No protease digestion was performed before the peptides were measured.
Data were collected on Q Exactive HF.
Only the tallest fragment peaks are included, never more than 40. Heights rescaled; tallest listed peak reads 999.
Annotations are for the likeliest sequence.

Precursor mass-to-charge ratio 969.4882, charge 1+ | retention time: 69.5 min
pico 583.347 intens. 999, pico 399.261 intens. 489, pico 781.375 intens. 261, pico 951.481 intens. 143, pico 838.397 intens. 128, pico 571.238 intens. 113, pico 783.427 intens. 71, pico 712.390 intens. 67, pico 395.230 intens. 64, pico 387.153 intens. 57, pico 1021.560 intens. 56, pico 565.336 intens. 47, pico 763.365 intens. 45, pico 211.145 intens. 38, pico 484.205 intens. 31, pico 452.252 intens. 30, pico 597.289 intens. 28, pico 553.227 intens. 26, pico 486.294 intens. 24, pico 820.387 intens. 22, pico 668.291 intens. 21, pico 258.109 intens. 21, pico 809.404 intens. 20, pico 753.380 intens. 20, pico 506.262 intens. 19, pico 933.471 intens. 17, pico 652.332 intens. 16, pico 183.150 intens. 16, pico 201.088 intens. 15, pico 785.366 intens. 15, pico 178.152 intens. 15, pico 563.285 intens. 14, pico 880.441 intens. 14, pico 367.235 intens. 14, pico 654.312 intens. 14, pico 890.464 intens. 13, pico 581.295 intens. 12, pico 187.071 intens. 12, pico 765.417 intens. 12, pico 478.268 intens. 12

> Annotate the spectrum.
183.150 internal-PL-CO; 187.071 b2; 201.088 internal-EA; 211.145 internal-PL; 258.109 b3; 387.153 b4; 395.230 internal-PSPL; 399.261 y4; 452.252 internal-PSPLG; 484.205 b5; 486.294 y5; 553.227 b6-H2O; 565.336 y6-H2O; 571.238 b6; 583.347 y6; 668.291 b7; 712.390 y7; 753.380 a8; 763.365 b8-H2O; 765.417 y8-H2O; 781.375 b8; 783.427 y8; 820.387 b9-H2O; 838.397 b9; 951.481 p-H2O

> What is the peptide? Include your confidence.
GEAEPSPLGL (confidence 99%)

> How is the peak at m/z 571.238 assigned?
Identity of m/z 571.238: b6 - the first 6 residues (GEAEPS), charge 1+.

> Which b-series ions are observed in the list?
b2, b3, b4, b5, b6, b7, b8 and b9.